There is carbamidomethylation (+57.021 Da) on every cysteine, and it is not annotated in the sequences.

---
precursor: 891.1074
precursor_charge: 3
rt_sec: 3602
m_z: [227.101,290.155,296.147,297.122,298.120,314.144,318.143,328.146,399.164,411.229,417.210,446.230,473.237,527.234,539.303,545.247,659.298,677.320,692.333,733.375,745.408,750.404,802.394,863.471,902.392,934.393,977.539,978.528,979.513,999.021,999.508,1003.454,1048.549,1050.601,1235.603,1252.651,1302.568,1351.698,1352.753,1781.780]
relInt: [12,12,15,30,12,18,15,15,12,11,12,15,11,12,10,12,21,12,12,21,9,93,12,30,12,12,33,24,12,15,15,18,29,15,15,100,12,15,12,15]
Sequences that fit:
1. QGQFTNPETPGYVGFANLPNQVHR [90%]
Mods: none | Monoisotopic mass: 2670.2939 Da | Explained intensity: 59% | Backbone bonds with an ion: 10 of 23 | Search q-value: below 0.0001 | Measured neutral mass: 2670.300 Da
Fragment assignments: 227.101 internal PE | 297.122 b3-17 | 314.144 b3 | 318.143 internal PGY | 417.210 internal PGYV | 539.303 y4 | 733.375 y6-17 | 750.404 y6 | 863.471 y7 | 902.392 b8 | 977.539 y8 | 1003.454 b9 | 1048.549 y9 | 1252.651 y11 | 1302.568 b12-18 | 1351.698 y12

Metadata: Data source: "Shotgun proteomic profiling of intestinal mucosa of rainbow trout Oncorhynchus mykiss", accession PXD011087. Taxon: Oncorhynchus mykiss. Conditions of this sample: material: posterior intestinal mucosa; treatment: mock exposure (sterile tryptic soya broth); time: 3 days post exposure; extract: FASP tryptic digest. Enzyme: trypsin. Mass spectrometer: TripleTOF 5600.